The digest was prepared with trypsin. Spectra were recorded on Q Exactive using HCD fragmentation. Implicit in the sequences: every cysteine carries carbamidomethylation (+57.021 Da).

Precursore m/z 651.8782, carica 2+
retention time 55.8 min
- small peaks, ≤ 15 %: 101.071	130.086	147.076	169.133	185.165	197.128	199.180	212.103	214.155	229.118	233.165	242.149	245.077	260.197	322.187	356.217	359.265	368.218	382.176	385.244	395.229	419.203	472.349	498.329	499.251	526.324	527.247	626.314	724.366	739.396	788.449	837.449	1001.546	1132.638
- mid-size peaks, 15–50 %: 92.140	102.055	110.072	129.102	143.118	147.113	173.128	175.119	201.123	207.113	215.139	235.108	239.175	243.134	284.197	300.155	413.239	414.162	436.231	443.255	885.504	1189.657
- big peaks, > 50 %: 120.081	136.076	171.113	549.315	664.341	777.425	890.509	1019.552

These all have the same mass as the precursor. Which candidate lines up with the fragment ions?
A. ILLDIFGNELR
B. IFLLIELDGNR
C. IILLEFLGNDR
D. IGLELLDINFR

It is D, IGLELLDINFR. The number of matched b and y ions is 2 for A, 2 for B, 2 for C and 14 for D.

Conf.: 0.99
Ions assigned:
| m/z | ion |
|---|---|
| 175.12 | y1 |
| 322.19 | y2 |
| 436.23 | y3 |
| 549.32 | y4 |
| 664.34 | y5 |
| 777.43 | y6 |
| 890.51 | y7 |
| 1019.55 | y8 |
| 1132.64 | y9 |
| 1189.66 | y10 |
| 171.11 | b2 |
| 284.20 | b3 |
| 413.24 | b4 |
| 526.32 | b5 |
| 419.20 | y3-17 |
| 1001.55 | y8-18 |
| 395.23 | b4-18 |
| 143.12 | a2 |
| 385.24 | a4 |
| 498.33 | a5 |
| 201.12 | int LD-28 |
| 215.14 | int LE-28 |
| 229.12 | int LD |
| 243.13 | int LE |
| 300.16 | int GLE |
| 356.22 | int LEL |
| 102.06 | E immonium |
| 120.08 | F immonium |